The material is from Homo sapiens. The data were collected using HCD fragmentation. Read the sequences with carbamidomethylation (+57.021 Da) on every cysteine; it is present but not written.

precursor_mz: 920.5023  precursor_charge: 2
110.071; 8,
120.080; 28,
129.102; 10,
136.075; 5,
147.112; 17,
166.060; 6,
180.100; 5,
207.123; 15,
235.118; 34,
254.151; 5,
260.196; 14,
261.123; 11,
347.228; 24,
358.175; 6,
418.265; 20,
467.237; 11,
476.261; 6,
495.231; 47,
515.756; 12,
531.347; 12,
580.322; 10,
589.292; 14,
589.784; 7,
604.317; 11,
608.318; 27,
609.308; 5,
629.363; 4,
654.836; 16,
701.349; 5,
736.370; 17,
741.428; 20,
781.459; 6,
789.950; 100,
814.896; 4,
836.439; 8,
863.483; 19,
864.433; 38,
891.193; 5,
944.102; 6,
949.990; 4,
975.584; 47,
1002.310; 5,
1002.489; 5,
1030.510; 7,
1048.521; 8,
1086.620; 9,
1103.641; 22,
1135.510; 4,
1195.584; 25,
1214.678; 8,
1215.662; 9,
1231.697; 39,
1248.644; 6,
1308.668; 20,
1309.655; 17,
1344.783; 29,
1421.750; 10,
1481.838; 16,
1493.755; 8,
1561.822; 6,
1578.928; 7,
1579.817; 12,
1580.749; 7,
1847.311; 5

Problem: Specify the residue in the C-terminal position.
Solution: Lysine, written K.

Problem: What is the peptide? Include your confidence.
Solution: [+43.0058]-AFPHLQQPSFLLASLK
Posterior probability: 0.90

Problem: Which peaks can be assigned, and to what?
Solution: imm(H) at 110.071 | imm(F) at 120.080 | y(1)-H2O at 129.102 | y(1) at 147.112 | int(PH-CO) at 207.123 | int(PH) at 235.118 | y(2) at 260.196 | y(3) at 347.228 | y(4) at 418.265 | int(PHLQ) at 476.261 | y(5) at 531.347 | b(10)-H2O 2+ at 589.784 | int(PHLQQ) at 604.317 | b(5) at 609.308 | int(PSFLLA) at 629.363 | y(13) 2+ at 741.428 | y(14) 2+ at 789.950 | y(15) 2+ at 863.483 | y(9) at 975.584 | y(10)-NH3 at 1086.620 | y(10) at 1103.641 | y(11)-NH3 at 1214.678 | y(11) at 1231.697 | b(11) at 1309.655 | y(12) at 1344.783 | y(13) at 1481.838

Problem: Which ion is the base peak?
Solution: The signal at m/z 789.950 corresponds to y(14) 2+, namely the last 14 residues (PHLQQPSFLLASLK), charge 2+.

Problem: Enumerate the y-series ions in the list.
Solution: y1, y2, y3, y4, y5, y9, y10, y11, y12, y13, y14 and y15.

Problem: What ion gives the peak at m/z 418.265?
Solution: The peak at m/z 418.265 comes from y(4), that is, the last 4 residues (ASLK), charge 1+.